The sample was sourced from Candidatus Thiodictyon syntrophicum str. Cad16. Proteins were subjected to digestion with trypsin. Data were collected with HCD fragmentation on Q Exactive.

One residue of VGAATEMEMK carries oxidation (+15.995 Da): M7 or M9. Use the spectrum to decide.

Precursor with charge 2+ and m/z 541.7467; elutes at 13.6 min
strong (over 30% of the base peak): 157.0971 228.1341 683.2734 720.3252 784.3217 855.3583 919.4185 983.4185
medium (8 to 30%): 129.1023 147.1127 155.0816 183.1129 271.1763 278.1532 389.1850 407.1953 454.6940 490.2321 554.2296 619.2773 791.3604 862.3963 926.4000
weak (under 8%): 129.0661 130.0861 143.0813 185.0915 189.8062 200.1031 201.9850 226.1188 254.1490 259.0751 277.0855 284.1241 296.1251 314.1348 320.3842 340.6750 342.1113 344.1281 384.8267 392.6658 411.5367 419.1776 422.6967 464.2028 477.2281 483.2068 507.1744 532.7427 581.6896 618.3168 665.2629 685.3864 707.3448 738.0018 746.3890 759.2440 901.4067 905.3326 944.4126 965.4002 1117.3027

The site is M7, and the peptide is written VGAATEM[Oxidation]EMK. What is seen for y2 at 278.1532 and y3 at 407.1953 fits M7 and does not fit M9.

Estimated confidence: almost certain, 99%
Peak annotations: GA internal 129.0661 | a2 129.1023 | y1-NH3 130.0861 | AA internal 143.0813 | y1 147.1127 | b2 157.0971 | GAA internal 200.1031 | b3 228.1341 | EM[Oxidation]-H2O internal 259.0751 | EM[Oxidation] internal 277.0855 | y2 278.1532 | y3-H2O 389.1850 | y6^2 392.6658 | y3 407.1953 | y7-H2O^2 419.1776 | y8-H2O^2 454.6940 | y9-H2O^2 483.2068 | y4-CH4SO 490.2321 | TEM[Oxidation]E internal 507.1744 | prec-H2O^2 532.7427 | y4 554.2296 | y5-CH4SO 619.2773 | y5-H2O 665.2629 | y5 683.2734 | y6-CH4SO 720.3252 | y6 784.3217 | y7-CH4SO 791.3604 | y7 855.3583 | y8-CH4SO 862.3963 | y9-CH4SO 919.4185 | y8 926.4000 | y9-H2O 965.4002 | y9 983.4185